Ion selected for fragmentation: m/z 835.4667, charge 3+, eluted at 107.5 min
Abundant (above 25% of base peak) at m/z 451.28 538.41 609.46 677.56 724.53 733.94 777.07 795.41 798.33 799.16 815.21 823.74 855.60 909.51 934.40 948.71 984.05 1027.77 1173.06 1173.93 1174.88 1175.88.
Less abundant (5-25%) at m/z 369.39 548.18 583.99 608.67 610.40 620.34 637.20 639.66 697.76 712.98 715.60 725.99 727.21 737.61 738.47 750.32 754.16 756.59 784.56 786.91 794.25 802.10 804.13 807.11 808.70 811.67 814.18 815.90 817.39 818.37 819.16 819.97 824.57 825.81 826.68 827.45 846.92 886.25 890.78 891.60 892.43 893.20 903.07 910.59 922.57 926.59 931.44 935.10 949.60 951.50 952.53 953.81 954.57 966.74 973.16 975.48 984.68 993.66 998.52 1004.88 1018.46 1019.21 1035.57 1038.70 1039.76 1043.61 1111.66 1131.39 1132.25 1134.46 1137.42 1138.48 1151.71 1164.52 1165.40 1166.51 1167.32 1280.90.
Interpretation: (+304.21)-K(+304.21)PSSETDIENWASK(+304.21) (0.99)
Modifications: a TMTpro tag on the N-terminus, a TMTpro tag on K1 and a TMTpro tag on K14
Share of listed intensity explained: 35%
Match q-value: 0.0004
From protein: Rho GTPase-activating protein 39 (ARHGAP39, Q9C0H5)
Neutral mass: 2503.378 Da
Order not fixed by the main ion series: P2-T6
Assigned peaks:
369.39 → b1++
451.28 → y1
538.41 → y2
609.46 → y3
610.40 → y3 iso1
620.34 → b6++
677.56 → b7++
733.94 → b8++
737.61 → b1
795.41 → y4
798.33 → b9++
855.60 → b10++
909.51 → y5
910.59 → y5 iso1
948.71 → b11++
984.05 → b12++
1027.77 → b13++
1038.70 → y6
1039.76 → y6 iso1
1151.71 → y7

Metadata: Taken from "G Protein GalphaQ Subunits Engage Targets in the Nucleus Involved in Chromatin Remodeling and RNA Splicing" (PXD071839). The sample under study is from Homo sapiens. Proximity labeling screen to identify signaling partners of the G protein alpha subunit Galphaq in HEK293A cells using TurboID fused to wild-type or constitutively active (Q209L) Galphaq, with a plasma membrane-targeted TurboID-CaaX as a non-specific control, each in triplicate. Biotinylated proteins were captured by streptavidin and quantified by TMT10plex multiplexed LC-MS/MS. Sample details: strain: HEK293A; material: cells; extract: streptavidin pulldown of biotinylated proteins; multiplexed conditions: Galphaq(Q209L)-TurboID, Galphaq(wild type)-TurboID, TurboID-CaaX control. Proteolytic enzyme: trypsin. Fragmentation by CID; spectra measured on Orbitrap Fusion. Low-resolution MS/MS; allow 0.5 m/z on fragment masses.